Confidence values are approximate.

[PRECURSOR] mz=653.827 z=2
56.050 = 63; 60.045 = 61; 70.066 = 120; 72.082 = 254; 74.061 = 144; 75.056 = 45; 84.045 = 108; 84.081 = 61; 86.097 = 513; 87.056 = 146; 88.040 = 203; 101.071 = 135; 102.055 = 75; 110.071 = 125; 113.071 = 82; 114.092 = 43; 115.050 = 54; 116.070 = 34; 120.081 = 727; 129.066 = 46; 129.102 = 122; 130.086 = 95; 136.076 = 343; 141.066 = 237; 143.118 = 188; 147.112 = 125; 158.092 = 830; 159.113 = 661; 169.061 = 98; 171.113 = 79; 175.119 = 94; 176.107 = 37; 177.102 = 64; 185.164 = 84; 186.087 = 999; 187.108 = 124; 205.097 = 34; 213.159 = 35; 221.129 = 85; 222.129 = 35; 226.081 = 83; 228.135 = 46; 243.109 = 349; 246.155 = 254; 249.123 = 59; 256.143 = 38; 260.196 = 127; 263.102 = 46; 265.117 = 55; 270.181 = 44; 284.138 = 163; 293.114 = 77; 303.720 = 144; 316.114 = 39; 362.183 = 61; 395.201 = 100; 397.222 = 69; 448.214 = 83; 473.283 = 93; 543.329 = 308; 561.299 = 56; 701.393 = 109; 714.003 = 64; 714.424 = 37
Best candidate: NAGFTDGTPWLK - secure
Theoretical neutral mass: 1305.6354 Da
Share of listed intensity explained: 59%
Backbone bonds with an ion: 6 of 11
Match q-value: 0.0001
Protein: Glycosidase/amylase (Phosphorylase) (AmyA) (R53137_KAKDMLNK_00062, A0ABM9MM77)
Residues whose order the peaks leave open: N1-A2, F4-D6, G7-T8, P9-W10
Peaks accounted for:
147.112: y1
260.196: y2
543.329: y4
701.393: y6
186.087: b2
243.109: b3
129.102: y1-H2O
130.086: y1-NH3
169.061: b2-NH3
226.081: b3-NH3
87.056: a1
158.092: a2
101.071: AG-CO internal
129.066: AG internal
177.102: GF-CO internal
205.097: GF internal
221.129: FT-CO internal
249.123: FT internal
256.143: PW-CO internal
284.138: PW internal
397.222: PWL internal
70.066: immonium P
74.061: immonium T
84.081: immonium K-NH3
86.097: immonium L/I
88.040: immonium D
120.081: immonium F

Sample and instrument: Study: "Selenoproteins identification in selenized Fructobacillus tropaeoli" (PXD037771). Sample: Fructobacillus tropaeoli. Sample conditions: strain: CRL 2034; material: cell-free extract; medium: MRSf; time: 24 h growth; extract: size-exclusion chromatography selenium peak fraction, trypsin digest. Protease used: trypsin. Data were collected with HCD fragmentation on Q Exactive HF.